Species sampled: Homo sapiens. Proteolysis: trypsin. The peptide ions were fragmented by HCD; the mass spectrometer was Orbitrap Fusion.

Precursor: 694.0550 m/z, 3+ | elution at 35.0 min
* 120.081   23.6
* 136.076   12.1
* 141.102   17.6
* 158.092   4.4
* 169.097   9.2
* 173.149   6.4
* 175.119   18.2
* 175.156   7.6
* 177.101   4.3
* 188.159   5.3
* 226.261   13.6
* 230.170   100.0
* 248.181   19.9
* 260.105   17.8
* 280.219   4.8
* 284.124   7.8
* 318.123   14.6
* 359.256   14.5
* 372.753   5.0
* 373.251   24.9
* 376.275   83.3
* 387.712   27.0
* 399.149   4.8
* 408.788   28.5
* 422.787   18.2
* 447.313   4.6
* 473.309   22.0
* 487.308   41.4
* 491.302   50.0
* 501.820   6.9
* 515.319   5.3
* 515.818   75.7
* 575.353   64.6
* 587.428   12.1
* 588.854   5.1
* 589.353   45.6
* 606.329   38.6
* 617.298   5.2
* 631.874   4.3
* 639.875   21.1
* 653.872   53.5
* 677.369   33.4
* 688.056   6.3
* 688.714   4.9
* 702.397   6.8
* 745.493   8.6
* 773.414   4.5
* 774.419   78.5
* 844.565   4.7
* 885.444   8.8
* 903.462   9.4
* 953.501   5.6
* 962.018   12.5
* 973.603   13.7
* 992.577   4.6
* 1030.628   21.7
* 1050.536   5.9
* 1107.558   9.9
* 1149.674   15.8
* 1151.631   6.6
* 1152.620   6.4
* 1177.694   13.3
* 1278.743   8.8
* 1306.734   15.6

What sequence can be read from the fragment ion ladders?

Precursor (3+) at m/z 694.0550: neutral mass 2079.143 Da.

Starting from water plus a proton (19.018), the y series reads from the C-terminus:
y1 376.275: +357.257 = K(+229.16)
y2 491.302: +115.027 = a mass that would fit D
y3 606.329: +115.027 = D
y4 677.369: +71.040 = A
y5 774.419: +97.050 = P
y6 903.462: +129.043 = E
y7 1050.536: +147.074 = F
y8 1107.558: +57.022 = G
Interval from the last y ion to the full peptide (MH+): 972.59 = a gap that this step does not resolve

We read the b series from the N-terminus, starting from a proton (1.007):
b1 587.428: +586.421 = K(+229.16) with the terminal +229.16
b3 745.493: +158.065 = a gap that could be A + S, or G + T
b4 844.565: +99.072 = V
b5 973.603: +129.038 = E
b6 1030.628: +57.025 = G
b7 1177.694: +147.066 = F
b8 1306.734: +129.040 = E

Result: [TMT6plex]-K[TMT6plex][gap 158.065]VEGFEPAD[gap 115.027]K[TMT6plex], incomplete where a mass is shown.

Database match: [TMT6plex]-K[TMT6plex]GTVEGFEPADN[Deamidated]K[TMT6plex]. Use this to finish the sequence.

Gap 158.065 -> GT (158.069)
Gap 115.027 -> N[Deamidated] (115.027)
Whole peptide: calculated 2079.146 Da, measured 2079.143.

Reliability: confident
Annotation: intact tag at 230.170, y1 at 376.275, y5 at 774.419, b6(2+) at 515.818, b8(2+) at 653.872, y2 at 491.302, b7(2+) at 589.353, b5(2+) at 487.308, y3 at 606.329, y4 at 677.369, y5(2+) at 387.712, b3(2+) at 373.251, immonium F at 120.081, b6 at 1030.628, b4(2+) at 422.787, int. PA-CO at 141.102, b8 at 1306.734, b5 at 973.603, b7 at 1177.694, b1 at 587.428, y8 at 1107.558, y6 at 903.462, int. PA at 169.097, a8 at 1278.743, y6-H2O at 885.444, b3 at 745.493, int. PAD at 284.124, b9(2+) at 702.397, parent-H2O(3+) at 688.056, y7 at 1050.536, int. PADN[Deamidated] at 399.149, b4 at 844.565